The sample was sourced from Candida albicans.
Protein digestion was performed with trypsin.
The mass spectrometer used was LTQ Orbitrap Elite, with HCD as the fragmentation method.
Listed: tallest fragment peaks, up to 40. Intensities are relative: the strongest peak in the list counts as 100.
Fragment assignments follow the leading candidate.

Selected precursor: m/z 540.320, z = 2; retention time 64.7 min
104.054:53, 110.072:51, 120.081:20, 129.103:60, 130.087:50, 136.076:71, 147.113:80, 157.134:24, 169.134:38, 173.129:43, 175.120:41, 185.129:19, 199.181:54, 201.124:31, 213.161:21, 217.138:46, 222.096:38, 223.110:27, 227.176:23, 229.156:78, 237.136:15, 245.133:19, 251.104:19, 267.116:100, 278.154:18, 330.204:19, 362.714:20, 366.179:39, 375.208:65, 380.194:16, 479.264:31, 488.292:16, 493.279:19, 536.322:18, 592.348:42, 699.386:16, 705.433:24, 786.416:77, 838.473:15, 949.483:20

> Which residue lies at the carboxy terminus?
K, lysine.

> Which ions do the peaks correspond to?
147.113 [y1 +K], 278.154 [y2 +M], 375.208 [y3 +P], 488.292 [y4 +I], 362.714 [y6^2 +HV], 227.176 [b2 +IL], 493.279 [b4 +EH], 592.348 [b5 +V], 705.433 [b6 +I], 129.103 [y1-H2O], 130.087 [y1-NH3], 199.181 [a2], 366.179 [internal-EHV], 380.194 [internal-LEH], 479.264 [internal-LEHV], 104.054 [imm(M)], 110.072 [imm(H)]

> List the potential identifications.
1. ILEHVIPMK | firm, 99%
Another precursor seems to contribute: MYSYVVYR, charge 2, m/z 540.76; its peaks: 175.120 [y1], 536.322 [y4], 699.386 [y5], 786.416 [y6], 949.483 [y7]